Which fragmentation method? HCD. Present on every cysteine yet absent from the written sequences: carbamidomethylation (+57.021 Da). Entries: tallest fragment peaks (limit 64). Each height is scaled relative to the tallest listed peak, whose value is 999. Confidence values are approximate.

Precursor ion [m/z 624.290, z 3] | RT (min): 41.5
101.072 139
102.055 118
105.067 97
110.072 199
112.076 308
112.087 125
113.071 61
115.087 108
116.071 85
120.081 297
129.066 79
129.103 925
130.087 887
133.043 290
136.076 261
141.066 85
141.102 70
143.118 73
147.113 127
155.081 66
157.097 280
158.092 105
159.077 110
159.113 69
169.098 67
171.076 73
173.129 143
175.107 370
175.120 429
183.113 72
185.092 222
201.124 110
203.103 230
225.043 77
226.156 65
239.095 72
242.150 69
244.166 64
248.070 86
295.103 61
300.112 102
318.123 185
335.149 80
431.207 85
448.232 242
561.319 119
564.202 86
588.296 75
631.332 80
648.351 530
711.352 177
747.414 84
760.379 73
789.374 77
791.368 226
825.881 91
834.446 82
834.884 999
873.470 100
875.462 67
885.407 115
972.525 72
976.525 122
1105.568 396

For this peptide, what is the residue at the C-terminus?
Residue: arginine (R).

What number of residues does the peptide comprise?
It contains 16 residues.

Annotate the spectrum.
y1 175.120 | y2 335.149 | y3 448.232 | y4 561.319 | y5 648.351 | y6 747.414 | y7 834.446 | y10 1105.568 | y11(2+) 631.332 | y12(2+) 711.352 | y13(2+) 791.368 | y14(2+) 834.884 | y15(2+) 885.407 | b2 203.103 | y1-NH3 158.092 | y2-NH3 318.123 | y3-NH3 431.207 | y14-H2O(2+) 825.881 | b2-H2O 185.092 | a2 175.107 | SL-CO internal 173.129 | SL-H2O internal 183.113 | SL internal 201.124 | SC internal 248.070 | SCCR internal 564.202 | Imm-R-NH3 112.087 | Imm-C(cam) 133.043

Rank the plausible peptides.
- TTSCCRPSSSVSLLCR, probability 0.99

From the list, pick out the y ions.
y1, y2, y3, y4, y5, y6, y7, y10, y11, y12, y13, y14 and y15.

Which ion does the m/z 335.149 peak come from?
The ion y2 gives the peak at m/z 335.149; it corresponds to the last 2 residues (CR), charge 1+.